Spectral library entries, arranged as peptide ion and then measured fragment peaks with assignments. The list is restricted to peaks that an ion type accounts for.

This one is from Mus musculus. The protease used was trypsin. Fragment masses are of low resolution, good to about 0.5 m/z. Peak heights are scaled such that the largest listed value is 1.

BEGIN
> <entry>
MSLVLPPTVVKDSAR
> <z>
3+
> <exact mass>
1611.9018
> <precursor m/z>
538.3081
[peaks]
1070.63 <0.22> = y10 isotope
1069.65 <0.29> = y10
973.56 <0.28> = y9 isotope
972.59 <0.37> = y9
876.53 <0.04> = y8 isotope
875.49 <0.10> = y8
775.41 <0.04> = y7 isotope
774.43 <0.07> = y7
676.21 <0.03> = y6 isotope
675.37 <0.12> = y6
591.88 <0.08> = y11++
577.18 <0.04> = y5 isotope
576.30 <0.08> = y5
535.29 <1.00> = y10++
486.82 <0.31> = y9++
448.23 <0.06> = y4
438.25 <0.05> = y8++
431.28 <0.04> = b4
403.25 <0.04> = a4
333.19 <0.17> = y3
332.21 <0.12> = b3
314.13 <0.31> = b3-H2O
219.10 <0.16> = b2
201.09 <0.29> = b2-H2O
191.15 <0.17> = a2
175.09 <0.05> = y1
END
Probability: 0.99

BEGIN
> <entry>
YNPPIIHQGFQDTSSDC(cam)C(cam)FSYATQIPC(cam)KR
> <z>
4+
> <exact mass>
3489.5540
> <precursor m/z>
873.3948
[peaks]
1224.67 <0.13> = y10 isotope
1223.68 <0.40> = y10
1137.52 <0.14> = y9 isotope
1136.54 <0.17> = y9
1098.42 <0.15> = y18++
1072.28 <0.54> = y27+++
990.61 <0.31> = y16++
973.50 <0.30> = y8
902.43 <0.40> = y7
801.45 <0.20> = y6
685.86 <0.13> = y11++
673.36 <0.29> = y5
561.32 <0.36> = y4 isotope
560.22 <1.00> = y4
303.34 <0.15> = y2
278.15 <0.55> = b2
261.08 <0.30> = b2-NH3
250.12 <0.12> = a2
175.06 <0.17> = y1
END
Probability: 0.99

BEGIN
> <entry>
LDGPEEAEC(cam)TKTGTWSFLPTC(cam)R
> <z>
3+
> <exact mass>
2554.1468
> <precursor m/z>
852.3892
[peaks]
1325.73 <0.20> = y11
1225.45 <0.11> = y10 isotope
1224.60 <0.29> = y10
1222.02 <0.08> = y21++
1167.67 <0.07> = y9
1135.79 <0.14> = y19++
1066.52 <0.16> = y8
1022.95 <0.14> = y17++
958.38 <0.31> = y16++
922.87 <0.17> = y15++
881.44 <0.26> = y7 isotope
880.40 <0.50> = y7
858.39 <0.12> = y14++
794.40 <0.12> = y6 isotope
793.36 <0.33> = y6
727.80 <0.08> = y12++
646.25 <0.26> = y5
534.19 <0.26> = y4 isotope
533.22 <1.00> = y4
383.24 <0.08> = b4
355.16 <0.10> = a4
286.09 <0.09> = b3
267.11 <0.08> = y4++
229.16 <0.15> = b2
201.14 <0.20> = a2
175.11 <0.24> = y1
159.07 <0.30> = imm W
END
Probability: 0.99

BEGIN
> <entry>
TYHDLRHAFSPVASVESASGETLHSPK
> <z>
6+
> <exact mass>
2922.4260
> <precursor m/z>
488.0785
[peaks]
955.67 <0.28> = y9
868.42 <0.34> = y8
782.93 <0.28> = b14-H2O++
748.78 <0.36> = b13++
683.31 <0.24> = y6 isotope
682.46 <0.42> = y6
614.77 <0.93> = b10++
581.21 <0.34> = y5
571.56 <0.46> = b9++
557.23 <0.33> = y11++
497.76 <0.36> = b8++
468.18 <0.33> = y4
434.77 <0.27> = y8++
402.34 <0.29> = b3
331.18 <1.00> = y3
244.10 <0.66> = y2
237.07 <0.62> = a2
147.07 <0.25> = y1
END
Probability: 0.99